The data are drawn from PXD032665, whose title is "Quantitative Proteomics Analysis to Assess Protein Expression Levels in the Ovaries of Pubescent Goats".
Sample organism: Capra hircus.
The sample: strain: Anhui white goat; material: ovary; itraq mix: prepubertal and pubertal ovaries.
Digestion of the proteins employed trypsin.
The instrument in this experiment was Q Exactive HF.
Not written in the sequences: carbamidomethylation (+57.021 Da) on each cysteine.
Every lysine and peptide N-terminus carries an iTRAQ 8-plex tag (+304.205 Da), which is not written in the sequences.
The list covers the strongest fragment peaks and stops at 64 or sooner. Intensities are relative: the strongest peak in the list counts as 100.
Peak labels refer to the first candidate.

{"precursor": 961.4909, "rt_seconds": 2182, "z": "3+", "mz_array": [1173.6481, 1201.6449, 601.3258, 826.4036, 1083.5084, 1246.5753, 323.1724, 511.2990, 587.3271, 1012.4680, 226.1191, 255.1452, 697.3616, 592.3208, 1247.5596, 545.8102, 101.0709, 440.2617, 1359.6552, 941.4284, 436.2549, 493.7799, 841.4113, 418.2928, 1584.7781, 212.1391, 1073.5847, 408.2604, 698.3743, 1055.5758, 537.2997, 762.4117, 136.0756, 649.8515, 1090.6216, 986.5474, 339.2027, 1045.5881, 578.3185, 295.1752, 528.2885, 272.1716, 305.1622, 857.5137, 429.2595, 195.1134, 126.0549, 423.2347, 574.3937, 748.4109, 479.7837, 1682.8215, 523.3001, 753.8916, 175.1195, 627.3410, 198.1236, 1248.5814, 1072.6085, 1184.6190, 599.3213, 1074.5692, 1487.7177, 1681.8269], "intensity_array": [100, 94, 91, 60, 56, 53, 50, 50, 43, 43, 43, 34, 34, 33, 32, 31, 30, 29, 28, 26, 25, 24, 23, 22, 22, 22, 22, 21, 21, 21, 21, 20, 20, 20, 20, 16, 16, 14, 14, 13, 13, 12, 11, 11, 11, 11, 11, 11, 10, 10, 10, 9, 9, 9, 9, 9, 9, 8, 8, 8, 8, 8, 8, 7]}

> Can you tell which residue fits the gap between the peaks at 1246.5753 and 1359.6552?
Taking the difference yields 113.0799, in agreement with leucine or isoleucine (L/I), residue mass 113.0841.

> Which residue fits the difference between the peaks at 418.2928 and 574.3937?
The observed gap, 156.1009, agrees with the residue mass of arginine (R), 156.1011.

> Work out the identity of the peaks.
175.1195: y1, 272.1716: y2, 440.2617: y4, 511.2990: y5, 697.3616: y7, 826.4036: y8, 941.4284: y9, 1012.4680: y10, 1083.5084: y11, 1246.5753: y12, 1359.6552: y13, 1487.7177: y14, 1584.7781: y15, 1681.8269: y16, 841.4113: y16++, 418.2928: b1, 574.3937: b2, 857.5137: b5, 429.2595: b5++, 986.5474: b6, 493.7799: b6++, 1073.5847: b7, 537.2997: b7++, 1201.6449: b8, 601.3258: b8++, 649.8515: b9++, 698.3743: b10++, 762.4117: b11++, 255.1452: y2-NH3, 423.2347: y4-NH3, 1055.5758: b7-H2O, 528.2885: b7-H2O++, 1184.6190: b8-NH3, 592.3208: b8-H2O++, 753.8916: b11-NH3++, 1045.5881: a7, 1173.6481: a8, 195.1134: internal PP, 198.1236: internal QP-CO, 226.1191: internal QP, 323.1724: internal QPP, 339.2027: internal PQL, 436.2549: internal PPQL, 599.3213: internal PPQLY, 101.0709: imm Q, 136.0756: imm Y, 1682.8215: y16 iso1

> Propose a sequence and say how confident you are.
1) IRGPEESQPPQLYAADEGEAPAPR | 99%

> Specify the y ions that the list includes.
y1, y2, y4, y5, y7, y8, y9, y10, y11, y12, y13, y14, y15 and y16.

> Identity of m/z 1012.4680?
Assignment for m/z 1012.4680: y10, i.e. the last 10 residues (ADEGEAPAPR), charge 1+.